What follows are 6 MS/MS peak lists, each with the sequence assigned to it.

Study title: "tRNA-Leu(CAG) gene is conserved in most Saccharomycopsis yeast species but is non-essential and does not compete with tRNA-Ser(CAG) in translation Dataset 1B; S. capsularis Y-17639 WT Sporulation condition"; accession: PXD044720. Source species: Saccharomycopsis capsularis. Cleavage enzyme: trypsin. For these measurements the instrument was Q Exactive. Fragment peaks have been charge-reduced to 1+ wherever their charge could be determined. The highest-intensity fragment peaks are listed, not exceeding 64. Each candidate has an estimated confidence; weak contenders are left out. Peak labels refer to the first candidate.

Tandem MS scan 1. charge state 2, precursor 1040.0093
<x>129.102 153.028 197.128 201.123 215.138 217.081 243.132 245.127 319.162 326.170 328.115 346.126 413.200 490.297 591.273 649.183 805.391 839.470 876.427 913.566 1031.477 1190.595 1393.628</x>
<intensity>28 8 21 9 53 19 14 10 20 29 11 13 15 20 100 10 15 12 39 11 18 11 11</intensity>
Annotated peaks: 319.162 (y3 +GDK), 591.273 (y6 +SAN), 805.391 (y8 +TI), 876.427 (y9 +A), 1190.595 (y12 +SQV), 243.132 (b2 +EI), 129.102 (y1-H2O), 326.170 (b3-H2O), 413.200 (b4-H2O), 215.138 (a2), 1031.477 (parent-NH3^2), 201.123 (IS internal), 217.081 (SE internal)
Peptide call: EITSSEEISQVATISANGDK
Estimated confidence: 0.90
Other candidates: none
PTMs: none; Theoretical neutral mass: 2078.0015 Da; Precursor neutral mass: 2078.004 Da

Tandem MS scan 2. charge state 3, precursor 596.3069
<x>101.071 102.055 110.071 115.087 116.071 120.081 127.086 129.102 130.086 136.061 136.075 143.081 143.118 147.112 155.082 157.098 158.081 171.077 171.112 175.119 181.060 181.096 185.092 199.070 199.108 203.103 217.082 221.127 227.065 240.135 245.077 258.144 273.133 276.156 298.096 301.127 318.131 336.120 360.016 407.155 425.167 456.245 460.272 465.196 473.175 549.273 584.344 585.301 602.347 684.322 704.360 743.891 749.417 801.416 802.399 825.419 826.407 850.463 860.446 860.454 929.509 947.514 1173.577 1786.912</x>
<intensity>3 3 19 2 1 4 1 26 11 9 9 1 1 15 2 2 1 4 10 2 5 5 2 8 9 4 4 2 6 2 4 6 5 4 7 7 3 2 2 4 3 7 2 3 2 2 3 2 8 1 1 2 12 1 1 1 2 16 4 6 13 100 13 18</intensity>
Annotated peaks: 147.112 (y1 +K), 276.156 (y2 +E), 460.272 (y4 +AL), 743.891 (y14^2), 825.419 (y15^2 +Y), 301.127 (b2 +HY), 473.175 (b4 +GD), 129.102 (y1-H2O), 130.086 (y1-NH3), 258.144 (y2-H2O), 273.133 (a2), 101.071 (immonium Q), 102.055 (immonium E), 110.071 (immonium H), 136.075 (immonium Y)
Peptide call: HYGDLQGKNKADALEK
Estimated confidence: 0.90
Other candidates: none
PTMs: none; Theoretical neutral mass: 1785.9010 Da; Precursor neutral mass: 1785.899 Da

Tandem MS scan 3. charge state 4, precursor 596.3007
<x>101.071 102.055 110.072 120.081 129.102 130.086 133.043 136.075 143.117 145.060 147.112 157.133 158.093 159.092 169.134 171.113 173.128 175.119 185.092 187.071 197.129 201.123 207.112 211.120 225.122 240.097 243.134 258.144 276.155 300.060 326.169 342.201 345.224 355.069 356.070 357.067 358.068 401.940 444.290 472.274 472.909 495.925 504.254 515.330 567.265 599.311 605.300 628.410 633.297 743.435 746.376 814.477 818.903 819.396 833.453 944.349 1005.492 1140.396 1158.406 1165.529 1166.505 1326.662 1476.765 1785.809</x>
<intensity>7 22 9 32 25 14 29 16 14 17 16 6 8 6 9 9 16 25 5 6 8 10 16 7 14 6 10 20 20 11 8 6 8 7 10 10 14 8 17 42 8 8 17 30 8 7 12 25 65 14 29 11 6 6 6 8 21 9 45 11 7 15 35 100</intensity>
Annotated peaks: 147.112 (y1 +K), 276.155 (y2 +E), 472.274 (y4 +PV), 1476.765 (y13), 818.903 (y14^2 +C[Carbamidomethyl]), 504.254 (b4), 633.297 (b5 +E), 746.376 (b6 +L), 129.102 (y1-H2O), 130.086 (y1-NH3), 258.144 (y2-H2O), 211.120 (b2-NH3), 605.300 (a5), 326.169 (LDP internal), 102.055 (immonium E), 120.081 (immonium F), 133.043 (immonium C(cam))
Peptide call: ARFEELC[Carbamidomethyl]GDLFRSTLDPVEK
Estimated confidence: 0.90
Other candidates: none
PTMs: carbamidomethylation on C7; Theoretical neutral mass: 2381.1685 Da; Precursor neutral mass: 2381.174 Da

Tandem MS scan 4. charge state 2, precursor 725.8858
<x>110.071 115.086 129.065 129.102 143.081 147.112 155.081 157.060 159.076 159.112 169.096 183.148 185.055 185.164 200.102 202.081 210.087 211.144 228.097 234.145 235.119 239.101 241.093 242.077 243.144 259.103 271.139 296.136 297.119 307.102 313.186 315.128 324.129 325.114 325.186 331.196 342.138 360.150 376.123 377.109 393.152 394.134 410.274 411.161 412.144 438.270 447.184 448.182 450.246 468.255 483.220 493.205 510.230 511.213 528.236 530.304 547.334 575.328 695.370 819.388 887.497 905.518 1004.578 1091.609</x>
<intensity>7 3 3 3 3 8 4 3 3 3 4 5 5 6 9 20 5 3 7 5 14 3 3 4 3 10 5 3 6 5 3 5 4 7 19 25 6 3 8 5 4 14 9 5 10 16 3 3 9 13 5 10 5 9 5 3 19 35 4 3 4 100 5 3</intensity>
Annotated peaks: 147.112 (y1 +K), 234.145 (y2 +S), 331.196 (y3 +P), 468.255 (y4 +H), 905.518 (y8), 1004.578 (y9 +V), 1091.609 (y10 +S), 202.081 (b2 +SN), 259.103 (b3 +G), 360.150 (b4 +T), 447.184 (b5 +S), 129.102 (y1-H2O), 313.186 (y3-H2O), 450.246 (y4-H2O), 887.497 (y8-H2O), 185.055 (b2-NH3), 241.093 (b3-H2O), 242.077 (b3-NH3), 342.138 (b4-H2O), 528.236 (b6-H2O), 159.076 (GT internal), 183.148 (PI-CO internal), 211.144 (PI internal), 235.119 (HP internal), 325.186 (PIN internal), 438.270 (PINI internal), 575.328 (PINIH internal), 110.071 (immonium H)
Peptide call: SNGTSVPINIHPSK
Estimated confidence: 0.99
Other candidates: none
PTMs: none; Theoretical neutral mass: 1449.7576 Da; Precursor neutral mass: 1449.757 Da

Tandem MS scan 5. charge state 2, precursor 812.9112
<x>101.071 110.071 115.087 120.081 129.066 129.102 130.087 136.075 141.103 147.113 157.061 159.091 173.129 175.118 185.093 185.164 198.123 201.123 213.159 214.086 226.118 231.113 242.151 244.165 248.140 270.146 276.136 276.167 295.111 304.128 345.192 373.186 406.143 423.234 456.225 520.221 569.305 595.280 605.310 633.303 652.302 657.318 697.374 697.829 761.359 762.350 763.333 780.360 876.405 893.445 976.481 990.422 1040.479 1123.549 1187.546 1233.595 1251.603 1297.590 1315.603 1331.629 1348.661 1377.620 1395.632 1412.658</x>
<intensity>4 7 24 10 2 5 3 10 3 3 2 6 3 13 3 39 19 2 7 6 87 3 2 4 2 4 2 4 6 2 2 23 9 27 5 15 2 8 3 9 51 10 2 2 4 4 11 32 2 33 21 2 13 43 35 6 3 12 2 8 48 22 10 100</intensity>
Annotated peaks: 175.118 (y1 +R), 276.167 (y2 +T), 423.234 (y3 +F), 595.280 (y5 +GD), 652.302 (y6 +G), 780.360 (y7 +Q), 893.445 (y8 +L), 1040.479 (y9 +M[Oxidation]), 1187.546 (y10 +F), 1315.603 (y11 +Q), 1412.658 (y12 +P), 213.159 (b2 +VI), 762.350 (y7-H2O), 763.333 (y7-NH3), 976.481 (y9-CH4SO), 1123.549 (y10-CH4SO), 1251.603 (y11-CH4SO), 1297.590 (y11-H2O), 1348.661 (y12-CH4SO), 1395.632 (y12-NH3), 697.829 (y12-H2O^2), 1331.629 (b12-H2O), 185.164 (a2), 198.123 (PQ-CO internal), 226.118 (PQ internal), 242.151 (LQ internal), 248.140 (QF-CO internal), 276.136 (QF internal), 295.111 (FM[Oxidation] internal), 373.186 (PQF internal), 520.221 (PQFM[Oxidation] internal), 633.303 (PQFM[Oxidation]L internal), 761.359 (PQFM[Oxidation]LQ internal), 101.071 (immonium Q), 120.081 (immonium F)
Peptide call: VIPQFM[Oxidation]LQGGDFTR
Estimated confidence: 0.99
Other candidates: none
PTMs: oxidation on M6; Theoretical neutral mass: 1623.8079 Da; Precursor neutral mass: 1623.808 Da

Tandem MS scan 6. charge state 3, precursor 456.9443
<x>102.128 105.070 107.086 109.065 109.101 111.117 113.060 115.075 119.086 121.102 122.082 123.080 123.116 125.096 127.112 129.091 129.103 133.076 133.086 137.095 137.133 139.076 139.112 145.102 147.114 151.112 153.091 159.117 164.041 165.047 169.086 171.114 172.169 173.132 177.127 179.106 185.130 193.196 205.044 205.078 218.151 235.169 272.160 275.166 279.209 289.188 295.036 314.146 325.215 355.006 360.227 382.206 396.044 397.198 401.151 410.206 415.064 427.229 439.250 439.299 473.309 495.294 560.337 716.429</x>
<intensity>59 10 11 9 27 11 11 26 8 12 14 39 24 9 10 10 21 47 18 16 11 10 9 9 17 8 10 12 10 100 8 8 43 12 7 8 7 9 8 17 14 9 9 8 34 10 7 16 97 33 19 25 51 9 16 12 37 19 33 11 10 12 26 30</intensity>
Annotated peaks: 147.114 (y1 +K), 218.151 (y2 +A), 289.188 (y3 +A), 360.227 (y4 +A), 473.309 (y5 +L), 560.337 (y6 +S), 716.429 (y8 +GV), 171.114 (b2 +LG), 427.229 (b5 +ANA), 129.103 (y1-H2O), 272.160 (y3-NH3), 410.206 (b5-NH3)
Peptide call: LGANAILGVSLAAAK
Estimated confidence: 0.90
Other candidates: none
PTMs: none; Theoretical neutral mass: 1367.8136 Da; Precursor neutral mass: 1367.811 Da